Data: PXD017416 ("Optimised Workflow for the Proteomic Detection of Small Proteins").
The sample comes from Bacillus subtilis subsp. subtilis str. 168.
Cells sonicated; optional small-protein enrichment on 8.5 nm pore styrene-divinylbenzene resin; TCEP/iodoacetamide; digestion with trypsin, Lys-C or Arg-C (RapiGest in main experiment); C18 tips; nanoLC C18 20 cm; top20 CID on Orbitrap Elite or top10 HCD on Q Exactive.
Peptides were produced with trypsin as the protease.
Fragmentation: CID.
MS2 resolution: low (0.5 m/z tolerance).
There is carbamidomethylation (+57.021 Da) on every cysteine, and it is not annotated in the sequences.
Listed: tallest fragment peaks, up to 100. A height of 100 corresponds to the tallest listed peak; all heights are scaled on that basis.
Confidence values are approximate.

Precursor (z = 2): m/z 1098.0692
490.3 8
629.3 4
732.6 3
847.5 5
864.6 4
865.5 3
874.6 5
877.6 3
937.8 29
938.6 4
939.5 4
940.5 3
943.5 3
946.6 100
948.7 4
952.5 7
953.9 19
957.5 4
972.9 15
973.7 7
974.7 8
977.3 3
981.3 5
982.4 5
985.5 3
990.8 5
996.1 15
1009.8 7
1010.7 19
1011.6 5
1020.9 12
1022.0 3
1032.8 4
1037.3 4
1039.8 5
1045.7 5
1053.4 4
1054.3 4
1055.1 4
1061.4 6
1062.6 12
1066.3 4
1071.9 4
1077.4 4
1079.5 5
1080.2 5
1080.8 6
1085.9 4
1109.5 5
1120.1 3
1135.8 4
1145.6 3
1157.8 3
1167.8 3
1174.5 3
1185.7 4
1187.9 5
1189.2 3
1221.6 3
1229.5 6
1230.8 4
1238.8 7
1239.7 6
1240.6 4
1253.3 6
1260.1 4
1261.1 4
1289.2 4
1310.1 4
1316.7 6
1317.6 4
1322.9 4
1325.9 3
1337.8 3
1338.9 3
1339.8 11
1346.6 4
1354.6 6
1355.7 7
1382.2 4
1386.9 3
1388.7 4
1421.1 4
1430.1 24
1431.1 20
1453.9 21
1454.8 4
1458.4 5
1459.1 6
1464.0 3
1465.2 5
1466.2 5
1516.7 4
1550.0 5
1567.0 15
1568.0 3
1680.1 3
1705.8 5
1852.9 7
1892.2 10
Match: GFVPDILNTEVYDEIFPVK
P(correct): 0.99
Mods: none
Chemical formula: C104H155N21O31
Theoretical neutral mass: 2194.1198 Da
Matched intensity: 41%
Bonds covered: 11 of 18
Protein: Cysteine synthase (cysK, P37887)
Position in protein: 227-245
Measured neutral mass: 2194.124 Da
Residues the ladder does not order: G1-F2, P4-D5, E10-V11, E14-I15, F16-K19
Peaks accounted for: [(629.3, "b6"), (732.6, "y6"), (847.5, "y7"), (937.8, "y16-H2O 2+"), (946.6, "y16 2+"), (957.5, "b9"), (996.1, "y17 2+"), (1010.7, "y8"), (1011.6, "y8 13C"), (1167.8, "b11-H2O"), (1185.7, "b11"), (1238.8, "y10"), (1239.7, "y10 13C"), (1322.9, "y11-NH3"), (1339.8, "y11"), (1453.9, "y12"), (1454.8, "y12 13C"), (1464.0, "b13"), (1550.0, "y13-NH3"), (1567.0, "y13"), (1568.0, "y13 13C"), (1680.1, "y14"), (1705.8, "b15"), (1892.2, "y16")]